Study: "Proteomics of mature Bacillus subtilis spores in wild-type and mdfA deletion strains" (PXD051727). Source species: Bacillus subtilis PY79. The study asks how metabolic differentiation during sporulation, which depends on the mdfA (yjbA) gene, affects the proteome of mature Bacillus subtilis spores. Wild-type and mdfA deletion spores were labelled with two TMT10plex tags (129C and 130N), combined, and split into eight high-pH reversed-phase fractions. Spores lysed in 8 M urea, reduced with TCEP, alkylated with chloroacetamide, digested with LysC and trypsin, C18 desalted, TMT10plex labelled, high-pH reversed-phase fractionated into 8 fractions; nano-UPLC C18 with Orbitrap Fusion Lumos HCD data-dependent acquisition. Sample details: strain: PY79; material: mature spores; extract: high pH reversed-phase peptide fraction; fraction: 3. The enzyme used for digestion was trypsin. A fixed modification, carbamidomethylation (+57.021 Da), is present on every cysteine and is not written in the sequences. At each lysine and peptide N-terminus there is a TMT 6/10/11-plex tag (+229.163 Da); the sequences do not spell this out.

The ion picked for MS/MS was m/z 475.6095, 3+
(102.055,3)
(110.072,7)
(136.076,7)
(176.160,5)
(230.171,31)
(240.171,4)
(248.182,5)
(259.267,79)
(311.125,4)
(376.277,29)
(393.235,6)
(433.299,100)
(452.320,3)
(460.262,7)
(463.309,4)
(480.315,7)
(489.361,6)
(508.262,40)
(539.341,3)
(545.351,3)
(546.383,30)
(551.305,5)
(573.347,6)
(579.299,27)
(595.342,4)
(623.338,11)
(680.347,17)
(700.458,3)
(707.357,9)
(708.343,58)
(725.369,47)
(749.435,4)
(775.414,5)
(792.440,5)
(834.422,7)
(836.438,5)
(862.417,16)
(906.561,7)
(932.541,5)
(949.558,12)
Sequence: TELYPESK
Match confidence: 0.90
Other possibilities: none close
Modifications: only the fixed ones | Chemical formula: C59[13C]8H107N11[15N]2O20 | Theoretical neutral mass: 1423.7964 Da | Precursor error: +7.2 ppm | Explained intensity: 14% | Backbone bonds with an ion: 4 of 7 | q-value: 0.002 | From protein: Quinol oxidase subunit 1 (qoxB, P34956) | Neutral mass: 1423.807 Da
Labelled peaks: 376.277 [y1], 463.309 [y2], 460.262 [b2], 573.347 [b3], 545.351 [a3], 102.055 [immonium E], 136.076 [immonium Y], 230.171 [tag ion]